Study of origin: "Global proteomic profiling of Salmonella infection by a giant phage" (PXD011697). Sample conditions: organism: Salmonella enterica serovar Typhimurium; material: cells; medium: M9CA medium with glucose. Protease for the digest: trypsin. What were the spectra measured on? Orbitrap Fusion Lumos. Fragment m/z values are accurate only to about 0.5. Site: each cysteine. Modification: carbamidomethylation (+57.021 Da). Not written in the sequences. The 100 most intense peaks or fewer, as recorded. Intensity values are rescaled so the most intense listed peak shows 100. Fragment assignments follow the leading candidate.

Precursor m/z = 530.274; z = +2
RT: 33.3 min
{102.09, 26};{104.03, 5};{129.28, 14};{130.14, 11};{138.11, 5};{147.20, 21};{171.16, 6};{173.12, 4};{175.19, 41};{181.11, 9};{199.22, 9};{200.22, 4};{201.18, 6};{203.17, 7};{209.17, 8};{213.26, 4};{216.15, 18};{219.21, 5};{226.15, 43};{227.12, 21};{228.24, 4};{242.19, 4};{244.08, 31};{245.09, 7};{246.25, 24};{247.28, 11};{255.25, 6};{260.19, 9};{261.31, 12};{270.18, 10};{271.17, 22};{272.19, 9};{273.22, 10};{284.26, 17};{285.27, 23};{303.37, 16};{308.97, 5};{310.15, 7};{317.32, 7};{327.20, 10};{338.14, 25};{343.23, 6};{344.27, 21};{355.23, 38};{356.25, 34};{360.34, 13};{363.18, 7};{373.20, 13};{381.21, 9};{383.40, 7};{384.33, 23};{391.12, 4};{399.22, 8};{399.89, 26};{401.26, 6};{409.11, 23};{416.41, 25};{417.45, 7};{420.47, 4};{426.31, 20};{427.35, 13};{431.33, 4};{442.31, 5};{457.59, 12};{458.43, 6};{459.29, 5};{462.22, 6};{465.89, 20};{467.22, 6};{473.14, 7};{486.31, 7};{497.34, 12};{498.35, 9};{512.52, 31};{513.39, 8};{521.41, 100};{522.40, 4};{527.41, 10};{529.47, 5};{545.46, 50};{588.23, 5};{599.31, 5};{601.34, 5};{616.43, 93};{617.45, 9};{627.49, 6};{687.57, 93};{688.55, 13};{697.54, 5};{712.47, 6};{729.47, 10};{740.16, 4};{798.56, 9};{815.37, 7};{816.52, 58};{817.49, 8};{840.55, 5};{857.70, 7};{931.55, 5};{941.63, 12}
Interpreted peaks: 175.19 [y1], 303.37 [y2], 416.41 [y3], 545.46 [y4], 273.22 [y4++], 616.43 [y5], 687.57 [y6], 344.27 [y6++], 816.52 [y7], 465.89 [y8++], 244.08 [b2], 373.20 [b3], 285.27 [y2-H2O], 527.41 [y4-H2O], 226.15 [b2-H2O], 355.23 [b3-H2O], 426.31 [b4-H2O], 497.34 [b5-H2O], 102.09 [a1], 216.15 [a2], 521.41 [precursor-H2O++], 417.45 [y3 isotope], 617.45 [y5 isotope], 688.55 [y6 isotope], 817.49 [y7 isotope]
Candidate: ENEAAELKR (secure, 99%)
Intensity explained: 53% | Bonds covered: 8 of 8 | Precursor neutral mass: 1058.533 Da | Residues whose order the peaks leave open: none